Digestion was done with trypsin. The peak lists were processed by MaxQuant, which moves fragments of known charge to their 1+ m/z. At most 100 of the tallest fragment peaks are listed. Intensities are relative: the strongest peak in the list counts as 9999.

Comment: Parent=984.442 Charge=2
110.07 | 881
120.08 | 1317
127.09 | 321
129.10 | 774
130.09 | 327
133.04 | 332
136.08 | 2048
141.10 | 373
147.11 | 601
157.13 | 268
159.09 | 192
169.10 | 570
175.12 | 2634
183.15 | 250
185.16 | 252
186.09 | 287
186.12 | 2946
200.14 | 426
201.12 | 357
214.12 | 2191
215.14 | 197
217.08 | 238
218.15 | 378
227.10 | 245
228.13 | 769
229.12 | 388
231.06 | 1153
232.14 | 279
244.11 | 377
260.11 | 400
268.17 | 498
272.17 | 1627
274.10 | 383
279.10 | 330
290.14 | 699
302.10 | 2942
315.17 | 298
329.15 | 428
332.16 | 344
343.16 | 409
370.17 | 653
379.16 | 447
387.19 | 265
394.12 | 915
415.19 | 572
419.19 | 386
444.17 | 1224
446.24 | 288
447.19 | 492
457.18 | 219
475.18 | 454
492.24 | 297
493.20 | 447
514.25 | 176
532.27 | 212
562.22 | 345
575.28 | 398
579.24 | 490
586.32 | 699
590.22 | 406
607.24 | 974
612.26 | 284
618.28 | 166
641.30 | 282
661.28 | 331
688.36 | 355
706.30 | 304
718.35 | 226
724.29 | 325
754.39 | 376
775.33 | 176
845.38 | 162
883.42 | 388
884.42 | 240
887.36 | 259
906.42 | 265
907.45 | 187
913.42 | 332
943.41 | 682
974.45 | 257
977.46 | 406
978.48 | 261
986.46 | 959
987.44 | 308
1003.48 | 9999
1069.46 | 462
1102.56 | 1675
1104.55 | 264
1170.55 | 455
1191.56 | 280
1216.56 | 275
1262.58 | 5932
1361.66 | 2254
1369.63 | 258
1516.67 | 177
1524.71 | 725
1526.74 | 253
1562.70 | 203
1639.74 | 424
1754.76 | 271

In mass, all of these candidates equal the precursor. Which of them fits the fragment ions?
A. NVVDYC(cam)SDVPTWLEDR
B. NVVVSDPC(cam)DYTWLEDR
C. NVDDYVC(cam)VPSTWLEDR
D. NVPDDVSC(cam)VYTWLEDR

C, sequence NVDDYVC(cam)VPSTWLEDR. Tally of matched b and y ions: 7 for A, 7 for B, 18 for C and 8 for D.

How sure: very strong, 99%
Labelled peaks: 133.04 immonium C(cam) | 136.08 immonium Y | 159.09 immonium W | 175.12 y1 | 186.12 a2 | 214.12 b2 | 231.06 internal DD | 260.11 internal VC(cam) | 279.10 internal DY | 290.14 y2 | 329.15 b3 | 394.12 internal DDY | 419.19 y3 | 444.17 b4 | 493.20 internal VDDY | 514.25 y4-18 | 532.27 y4 | 579.24 a5 | 590.22 b5-17 | 607.24 b5 | 706.30 b6 | 718.35 y5 | 906.42 y7 | 986.46 y8-17 | 1003.48 y8 | 1102.56 y9 | 1262.58 y10 | 1361.66 y11 | 1524.71 y12 | 1639.74 y13 | 1754.76 y14